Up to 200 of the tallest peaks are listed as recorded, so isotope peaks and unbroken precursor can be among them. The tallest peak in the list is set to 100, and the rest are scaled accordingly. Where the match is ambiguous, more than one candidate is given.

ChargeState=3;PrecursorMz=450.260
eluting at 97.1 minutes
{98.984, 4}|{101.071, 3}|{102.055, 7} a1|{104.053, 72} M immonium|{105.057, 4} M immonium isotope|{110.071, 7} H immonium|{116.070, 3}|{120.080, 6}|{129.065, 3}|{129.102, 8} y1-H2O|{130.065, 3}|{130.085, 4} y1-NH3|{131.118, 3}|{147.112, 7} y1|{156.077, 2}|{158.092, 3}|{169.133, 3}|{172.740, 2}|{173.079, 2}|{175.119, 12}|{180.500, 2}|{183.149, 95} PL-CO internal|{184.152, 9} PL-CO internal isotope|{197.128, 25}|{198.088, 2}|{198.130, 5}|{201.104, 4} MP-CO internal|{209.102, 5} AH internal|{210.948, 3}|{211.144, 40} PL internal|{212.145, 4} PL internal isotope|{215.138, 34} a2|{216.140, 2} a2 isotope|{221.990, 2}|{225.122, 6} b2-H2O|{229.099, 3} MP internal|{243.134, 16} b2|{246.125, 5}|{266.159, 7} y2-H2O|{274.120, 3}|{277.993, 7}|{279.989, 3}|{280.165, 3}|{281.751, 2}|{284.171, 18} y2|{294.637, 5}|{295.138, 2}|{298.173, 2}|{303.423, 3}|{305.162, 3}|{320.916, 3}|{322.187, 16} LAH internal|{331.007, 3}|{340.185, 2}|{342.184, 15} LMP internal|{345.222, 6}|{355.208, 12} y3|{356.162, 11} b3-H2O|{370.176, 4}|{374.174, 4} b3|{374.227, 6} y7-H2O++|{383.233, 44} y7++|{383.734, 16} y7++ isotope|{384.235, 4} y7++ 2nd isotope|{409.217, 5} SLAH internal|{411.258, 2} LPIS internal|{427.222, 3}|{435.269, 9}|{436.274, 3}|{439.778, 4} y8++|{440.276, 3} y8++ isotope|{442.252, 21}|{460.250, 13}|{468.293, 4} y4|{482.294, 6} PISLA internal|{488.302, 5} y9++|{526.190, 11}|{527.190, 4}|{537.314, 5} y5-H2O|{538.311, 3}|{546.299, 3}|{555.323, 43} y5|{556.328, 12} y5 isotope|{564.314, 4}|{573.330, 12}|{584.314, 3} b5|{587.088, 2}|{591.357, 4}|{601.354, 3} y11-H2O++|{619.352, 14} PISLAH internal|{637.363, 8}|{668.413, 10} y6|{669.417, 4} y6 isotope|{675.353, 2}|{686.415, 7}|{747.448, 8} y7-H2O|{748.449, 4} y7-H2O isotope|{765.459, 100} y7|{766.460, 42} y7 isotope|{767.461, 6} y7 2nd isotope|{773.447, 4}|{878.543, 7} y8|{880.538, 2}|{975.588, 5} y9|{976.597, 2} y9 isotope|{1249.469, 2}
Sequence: ELMPLPISLAHK
Confidence: 0.99
Next best: none
Molecular formula: C62H105N15O16S | Calculated mass: 1347.7584 Da | Intensity explained: 75% | Backbone bonds with an ion: 10 of 11 | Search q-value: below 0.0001 | Taxon: Bacillus atrophaeus | Neutral mass: 1347.758 Da

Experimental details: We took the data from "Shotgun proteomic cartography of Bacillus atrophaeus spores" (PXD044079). The specimen is from Bacillus atrophaeus ATCC 9372. Sample details: strain: ATCC 9372; material: spores; extract: SDS-PAGE single band, trypsin digest. The enzyme used for digestion was trypsin. The experiment used Q Exactive HF as its mass spectrometer.